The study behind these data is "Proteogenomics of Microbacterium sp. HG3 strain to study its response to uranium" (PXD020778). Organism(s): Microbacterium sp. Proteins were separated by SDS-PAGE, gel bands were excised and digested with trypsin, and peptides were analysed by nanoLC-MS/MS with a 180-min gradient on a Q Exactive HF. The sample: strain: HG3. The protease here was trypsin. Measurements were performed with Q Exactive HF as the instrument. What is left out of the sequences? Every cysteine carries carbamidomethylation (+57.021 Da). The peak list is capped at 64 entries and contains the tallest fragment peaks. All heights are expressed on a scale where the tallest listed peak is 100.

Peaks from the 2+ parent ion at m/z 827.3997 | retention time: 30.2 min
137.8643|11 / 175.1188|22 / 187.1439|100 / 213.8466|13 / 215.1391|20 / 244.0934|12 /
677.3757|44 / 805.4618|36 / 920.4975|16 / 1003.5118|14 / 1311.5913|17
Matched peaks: 175.1188 (y1+ +R), 677.3757 (y6+), 805.4618 (y7+ +K), 920.4975 (y8+ +D), 1311.5913 (y11+ +DEM(ox)), 215.1391 (b2+ +TL), 187.1439 (a2+), 244.0934 (internal-QD)
Peptide call: TLQDEM(ox)DKGAQVFR, probability 0.90
PTMs: oxidation on M6 | Theoretical neutral mass: 1652.7828 Da | Explained intensity: 87% | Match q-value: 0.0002 | Residues whose order the peaks leave open: T1-L2, D4-M6, G9-F13